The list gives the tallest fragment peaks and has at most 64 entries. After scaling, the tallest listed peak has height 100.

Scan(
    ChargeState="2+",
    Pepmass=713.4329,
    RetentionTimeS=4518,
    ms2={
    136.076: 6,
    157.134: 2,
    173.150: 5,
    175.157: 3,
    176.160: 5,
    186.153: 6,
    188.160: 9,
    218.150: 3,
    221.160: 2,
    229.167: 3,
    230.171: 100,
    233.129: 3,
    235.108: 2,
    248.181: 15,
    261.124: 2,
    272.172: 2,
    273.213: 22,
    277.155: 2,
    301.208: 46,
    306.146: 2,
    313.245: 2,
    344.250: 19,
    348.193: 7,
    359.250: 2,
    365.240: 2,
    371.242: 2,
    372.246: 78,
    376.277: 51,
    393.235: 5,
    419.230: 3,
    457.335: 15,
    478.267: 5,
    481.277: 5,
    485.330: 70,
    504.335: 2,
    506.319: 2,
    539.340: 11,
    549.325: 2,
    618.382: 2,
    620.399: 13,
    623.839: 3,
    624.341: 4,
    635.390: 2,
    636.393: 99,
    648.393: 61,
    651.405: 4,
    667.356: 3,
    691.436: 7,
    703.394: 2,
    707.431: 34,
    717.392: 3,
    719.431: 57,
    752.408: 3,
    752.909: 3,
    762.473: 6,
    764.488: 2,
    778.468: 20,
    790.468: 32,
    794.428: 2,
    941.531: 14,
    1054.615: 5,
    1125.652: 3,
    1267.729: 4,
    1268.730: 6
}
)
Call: (tmt)-AALYAAPYK(tmt) [near certain]
Mods: a TMT 6/10/11-plex tag on the N-terminus and a TMT 6/10/11-plex tag on K9 | Monoisotopic mass: 1424.8433 Da | Mass error: +5.5 ppm | Intensity explained: 87% | Bonds covered: 8 of 8 | Protein: Glycolipid transfer protein (Gltp, Q9JL62) | Precursor neutral mass: 1424.851 Da | Residues whose order the peaks leave open: none
Annotation: immonium Y (136.076), tag ion (230.171), int PY-28 (233.129), int YA (235.108), int PY (261.124), a1 (273.213), int LY (277.155), b1 (301.208), int YAA (306.146), a2 (344.250), int ALY (348.193), y1-17 (359.250), b2 (372.246), y1 (376.277), int ALYA (419.230), a3 (457.335), b3 (485.330), y2 (539.340), y3-18 (618.382), a4 (620.399), y3 (636.393), b4 (648.393), a5 (691.436), y4 (707.431), b5 (719.431), a6 (762.473), y5 (778.468), b6 (790.468), y6 (941.531), y7 (1054.615), y8 (1125.652)

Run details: Sample origin: Mus musculus. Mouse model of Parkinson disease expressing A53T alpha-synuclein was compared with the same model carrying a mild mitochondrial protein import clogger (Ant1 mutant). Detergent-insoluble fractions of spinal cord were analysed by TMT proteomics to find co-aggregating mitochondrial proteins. Cleaved with trypsin. Acquisition was done on Orbitrap Fusion Lumos.